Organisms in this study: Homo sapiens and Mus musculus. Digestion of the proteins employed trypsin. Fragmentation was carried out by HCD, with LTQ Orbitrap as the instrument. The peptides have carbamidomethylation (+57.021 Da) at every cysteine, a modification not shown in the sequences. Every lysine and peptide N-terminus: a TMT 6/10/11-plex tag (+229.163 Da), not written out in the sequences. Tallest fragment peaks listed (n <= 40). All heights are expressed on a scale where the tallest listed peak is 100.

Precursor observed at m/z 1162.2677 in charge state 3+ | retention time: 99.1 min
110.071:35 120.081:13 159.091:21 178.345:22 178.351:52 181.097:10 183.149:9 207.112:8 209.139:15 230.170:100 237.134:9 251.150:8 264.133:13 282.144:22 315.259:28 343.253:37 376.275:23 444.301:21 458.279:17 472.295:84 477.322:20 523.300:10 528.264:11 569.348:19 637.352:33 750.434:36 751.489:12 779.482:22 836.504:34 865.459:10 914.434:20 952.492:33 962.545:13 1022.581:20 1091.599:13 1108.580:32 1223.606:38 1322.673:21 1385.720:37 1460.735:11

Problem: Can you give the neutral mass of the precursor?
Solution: 3483.781 Da, i.e. (m/z − 1.00728) × 3.

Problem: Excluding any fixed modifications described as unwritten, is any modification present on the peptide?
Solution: Modifications to report: none.

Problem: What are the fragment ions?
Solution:
376.275 y1 +K
477.322 y2 +T
637.352 y3 +C
750.434 y4 +I
865.459 y5 +D
952.492 y6 +S
1108.580 y8 +GV
1223.606 y9 +D
1322.673 y10 +V
343.253 b1 +I
472.295 b2 +E
569.348 b3 +P
779.482 b5 +PL
836.504 b6 +G
1022.581 b7 +W
1385.720 b10 +SFE
1091.599 b8-H2O
315.259 a1
444.301 a2
751.489 a5
209.139 internal-HV-CO
237.134 internal-HV
251.150 internal-LH
528.264 internal-PTTVE
110.071 H immonium
120.081 F immonium
159.091 W immonium
230.170 intact tag

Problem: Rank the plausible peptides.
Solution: IEPPLGWSFEPTTVELHVDGVSDICTK (prob. 99%)

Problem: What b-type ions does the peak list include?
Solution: b1, b2, b3, b5, b6, b7 and b10.

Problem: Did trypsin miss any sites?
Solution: No.

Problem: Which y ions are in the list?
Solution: y1, y2, y3, y4, y5, y6, y8, y9 and y10.